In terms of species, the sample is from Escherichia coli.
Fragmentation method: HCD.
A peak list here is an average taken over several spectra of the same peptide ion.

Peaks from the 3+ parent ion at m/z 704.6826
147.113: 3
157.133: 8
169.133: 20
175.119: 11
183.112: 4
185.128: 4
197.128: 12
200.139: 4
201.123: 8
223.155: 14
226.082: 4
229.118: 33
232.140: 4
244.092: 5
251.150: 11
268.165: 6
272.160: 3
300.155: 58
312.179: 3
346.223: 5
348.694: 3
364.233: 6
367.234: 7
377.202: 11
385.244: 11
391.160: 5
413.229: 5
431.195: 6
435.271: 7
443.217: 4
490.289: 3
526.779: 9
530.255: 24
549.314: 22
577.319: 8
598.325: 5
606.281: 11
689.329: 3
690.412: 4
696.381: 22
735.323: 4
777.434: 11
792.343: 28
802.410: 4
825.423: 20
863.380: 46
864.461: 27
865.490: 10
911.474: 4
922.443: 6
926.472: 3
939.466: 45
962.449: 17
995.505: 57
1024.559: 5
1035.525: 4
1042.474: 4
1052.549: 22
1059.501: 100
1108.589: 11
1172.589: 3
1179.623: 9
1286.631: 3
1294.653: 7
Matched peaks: 175.119: y1, 312.179: y2, 443.217: y3, 606.281: y4, 735.323: y5, 792.343: y6, 863.380: y7, 962.449: y8, 1059.501: y9, 530.255: y9++, 1172.589: y10, 251.150: b2, 364.233: b3, 435.271: b4, 549.314: b5, 696.381: b6, 348.694: b6++, 825.423: b7, 1042.474: y9-NH3, 346.223: b3-H2O, 922.443: b8-H2O, 1035.525: b9-H2O, 223.155: a2, 157.133: int LA-CO, 169.133: int PV-CO, 185.128: int LA, 197.128: int PV, 201.123: int N[Deamidated]L-CO, 229.118: int N[Deamidated]L, 268.165: int PVA, 391.160: int NFE
Assignment: HILANFEN[Deamidated]LPVAGEYMHR 99%
Molecular formula: C95H142N26O27S
Calculated mass: 2111.0258 Da
Matched intensity: 56%
Cleavages seen: 16 of 17